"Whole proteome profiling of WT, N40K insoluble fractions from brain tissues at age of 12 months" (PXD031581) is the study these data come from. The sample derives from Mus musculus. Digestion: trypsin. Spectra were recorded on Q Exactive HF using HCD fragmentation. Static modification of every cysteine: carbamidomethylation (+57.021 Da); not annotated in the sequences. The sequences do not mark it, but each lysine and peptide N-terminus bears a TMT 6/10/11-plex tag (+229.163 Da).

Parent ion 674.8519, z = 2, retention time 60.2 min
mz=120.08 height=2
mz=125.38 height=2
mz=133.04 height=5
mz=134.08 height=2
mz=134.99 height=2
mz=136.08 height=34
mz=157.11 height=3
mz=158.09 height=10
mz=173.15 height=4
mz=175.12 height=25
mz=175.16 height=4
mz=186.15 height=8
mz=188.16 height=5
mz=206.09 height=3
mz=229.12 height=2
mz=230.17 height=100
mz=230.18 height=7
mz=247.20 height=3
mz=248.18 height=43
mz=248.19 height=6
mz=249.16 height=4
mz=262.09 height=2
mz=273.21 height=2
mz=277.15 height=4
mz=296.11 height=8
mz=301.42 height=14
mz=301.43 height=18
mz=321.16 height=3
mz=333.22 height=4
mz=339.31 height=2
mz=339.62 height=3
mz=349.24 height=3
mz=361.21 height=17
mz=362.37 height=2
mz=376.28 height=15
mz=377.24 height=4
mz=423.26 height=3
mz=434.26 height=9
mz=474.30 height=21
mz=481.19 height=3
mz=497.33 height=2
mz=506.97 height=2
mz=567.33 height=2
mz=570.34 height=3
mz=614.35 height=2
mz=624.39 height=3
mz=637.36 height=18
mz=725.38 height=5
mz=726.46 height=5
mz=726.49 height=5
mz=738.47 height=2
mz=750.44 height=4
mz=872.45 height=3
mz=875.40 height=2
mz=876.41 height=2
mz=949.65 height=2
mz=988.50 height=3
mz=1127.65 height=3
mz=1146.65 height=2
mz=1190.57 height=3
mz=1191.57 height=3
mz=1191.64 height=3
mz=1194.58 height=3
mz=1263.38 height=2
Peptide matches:
#1 MLYITCYR (prob. 0.98)
Modifications: only the fixed ones
Formula: C58[13C]4H98N13[15N]O15S2
Monoisotopic mass: 1347.6882 Da
Precursor mass error: +0.8 ppm
Share of listed intensity explained: 51%
Bond coverage: 5 of 7
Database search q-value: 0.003
Protein match: Tetratricopeptide repeat protein 21B (Ttc21b, Q0HA38)
Position in protein: 705-712
Observed mass: 1347.689 Da
Stretches of unproven order: T5-Y7
Annotated peaks: 133.04 (imm. C(cam)), 136.08 (imm. Y), 157.11 (y1-H2O), 158.09 (y1-NH3), 175.12 (y1), 230.17 (cleaved tag), 321.16 (y2-NH3), 333.22 (a1), 361.21 (b1), 474.30 (b2), 481.19 (y3-NH3), 637.36 (b3), 750.44 (b4), 875.40 (y6), 876.41 (y6 M+1), 988.50 (y7)